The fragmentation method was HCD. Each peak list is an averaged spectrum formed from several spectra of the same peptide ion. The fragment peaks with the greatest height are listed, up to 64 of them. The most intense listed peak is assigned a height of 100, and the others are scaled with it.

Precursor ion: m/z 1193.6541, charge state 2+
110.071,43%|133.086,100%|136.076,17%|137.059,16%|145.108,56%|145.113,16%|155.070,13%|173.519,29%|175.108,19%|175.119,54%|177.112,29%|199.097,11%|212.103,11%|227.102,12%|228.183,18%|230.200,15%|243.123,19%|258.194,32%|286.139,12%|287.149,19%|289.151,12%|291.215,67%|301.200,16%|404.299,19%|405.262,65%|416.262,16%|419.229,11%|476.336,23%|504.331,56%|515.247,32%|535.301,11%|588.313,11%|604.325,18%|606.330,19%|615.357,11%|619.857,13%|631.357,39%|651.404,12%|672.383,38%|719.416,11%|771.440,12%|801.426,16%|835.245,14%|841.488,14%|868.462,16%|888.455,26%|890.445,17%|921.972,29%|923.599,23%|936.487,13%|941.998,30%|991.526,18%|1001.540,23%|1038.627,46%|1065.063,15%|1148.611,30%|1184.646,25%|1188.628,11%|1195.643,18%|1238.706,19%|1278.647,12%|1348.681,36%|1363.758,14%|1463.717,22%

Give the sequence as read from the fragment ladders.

The neutral mass of the precursor (m/z 1193.6541, 2+) is 2385.294 Da.

From a start of water plus a proton (19.018), the y ions read from the C-terminal end:
y1 175.119: +156.101 = R
y? 416.262: +241.143 = possibly L/I + Q (order not shown)
y? 615.357: +199.095 = possibly A + Q (order not shown)
y? 672.383: +57.026 = G
y? 801.426: +129.043 = E
y? 888.455: +87.029 = S
y? 1001.540: +113.085 = L/I
y? 1148.611: +147.071 = F
y? 1348.681: +200.070 = possibly A + E, or C + P (order not shown)
y? 1463.717: +115.036 = D
How far from the last y ion to MH+? 922.58 = a gap of unknown composition

Series: b; read from: N-terminus; start: a proton (1.007):
b1 258.194: +257.187 = L/I with the terminal +144.10
b2 405.262: +147.068 = F
b3 504.331: +99.069 = V
b4 651.404: +147.073 = F
b5 923.599: +272.195 = K(+144.10)
b6 1038.627: +115.028 = D
b8 1238.706: +200.079 = possibly A + E, or C + P (order not shown)

Sequence with mass gaps: [iTRAQ4plex]-LFVFK[iTRAQ4plex]D[200.079]FLSEG[199.095][241.143]R. Any L could be I.

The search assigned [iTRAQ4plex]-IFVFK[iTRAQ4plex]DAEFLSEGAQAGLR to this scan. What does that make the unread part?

200.079 = AE (calculated 200.080)
199.095 = AQ (calculated 199.096)
241.143 = AGL (calculated 241.143)
Its calculated mass is 2385.294 Da, and the precursor gives 2385.294.

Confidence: 99%
Fragment assignments: intact tag (145.108), y1 (175.119), a1 (230.200), b1 (258.194), b2 (405.262), y4 (416.262), a3 (476.336), b3 (504.331), int. FK[iTRAQ4plex]D (535.301), int. K[iTRAQ4plex]DAE (588.313), int. FK[iTRAQ4plex]DA (606.330), y6 (615.357), b4 (651.404), y7 (672.383), y8 (801.426), y15^2+ (868.462), y9 (888.455), b5 (923.599), y16^2+ (941.998), y17^2+ (991.526), y10 (1001.540), b6 (1038.627), y18^2+ (1065.063), y11 (1148.611), precursor-18^2+ (1184.646), b8 (1238.706), y13 (1348.681), y14 (1463.717)